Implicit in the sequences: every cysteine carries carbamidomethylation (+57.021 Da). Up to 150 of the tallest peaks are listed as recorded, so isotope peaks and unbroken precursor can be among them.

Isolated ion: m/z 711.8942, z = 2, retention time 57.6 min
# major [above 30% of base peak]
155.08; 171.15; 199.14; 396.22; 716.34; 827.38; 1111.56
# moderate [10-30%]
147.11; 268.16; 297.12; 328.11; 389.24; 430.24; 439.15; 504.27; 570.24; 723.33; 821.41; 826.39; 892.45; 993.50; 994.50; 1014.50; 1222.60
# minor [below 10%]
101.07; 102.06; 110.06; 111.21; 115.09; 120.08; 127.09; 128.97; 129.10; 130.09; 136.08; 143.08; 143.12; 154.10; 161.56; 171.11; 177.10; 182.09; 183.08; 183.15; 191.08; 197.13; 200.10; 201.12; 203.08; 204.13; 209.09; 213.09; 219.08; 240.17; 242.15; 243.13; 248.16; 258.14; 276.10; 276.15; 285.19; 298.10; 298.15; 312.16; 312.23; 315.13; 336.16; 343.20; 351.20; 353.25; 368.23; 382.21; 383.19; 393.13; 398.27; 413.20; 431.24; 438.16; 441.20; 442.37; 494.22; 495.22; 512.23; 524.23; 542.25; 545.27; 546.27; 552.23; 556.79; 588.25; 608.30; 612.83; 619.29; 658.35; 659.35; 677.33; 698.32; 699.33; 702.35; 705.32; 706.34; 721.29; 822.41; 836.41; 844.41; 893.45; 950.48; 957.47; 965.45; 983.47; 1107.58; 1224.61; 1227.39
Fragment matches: y1 +K (147.11); y2 +E (276.15); y3 +L (389.24); y4 +D (504.27); y5 +D (619.29); y6 +P (716.34); y7 +Q (844.41); y8 +I (957.47); y9 +G (1014.50); y10 +P (1111.56); y11^2+ +L (612.83); b2 +VV (199.14); b3 +L (312.23); y1-H2O (129.10); y1-NH3 (130.09); y2-H2O (258.14); y6-H2O (698.32); y7-H2O (826.39); y7-NH3 (827.38); a2 (171.15); internal-PG-CO (127.09); internal-GI-CO (143.12); internal-PG (155.08); internal-GI (171.11); internal-PD (213.09); internal-IQ (242.15); internal-LE (243.13); internal-LPG (268.16); internal-PDD (328.11); internal-PGIQ (396.22); internal-PDDL (441.20); internal-PDDLE (570.24); internal-PGIQPD (608.30); immonium Q (101.07); immonium E (102.06); y6-H2O isotope (699.33)
Possible peptides:
  VVLPGIQPDDLEK [0.99]
PTMs: none; Theoretical neutral mass: 1421.7766 Da; Intensity explained: 67%; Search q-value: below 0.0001; Protein match: Probable endolytic peptidoglycan transglycosylase RlpA (rlpA, A0AA87NSI9); Position in protein: 280-292; Observed mass: 1421.774 Da; Order taken from the database: none
Probably co-isolated: QADITAYIDSARP, charge 2, m/z 710.86; its peaks: b2 (200.10); b3 (315.13); y3 (343.20); y4 (430.24); y5 (545.27); y6 (658.35); y7 (821.41); y8 (892.45); y9 (993.50)

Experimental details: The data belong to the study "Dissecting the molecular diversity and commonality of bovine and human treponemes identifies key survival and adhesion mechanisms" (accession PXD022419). Protein digestion was performed with trypsin. Instrument: Q Exactive.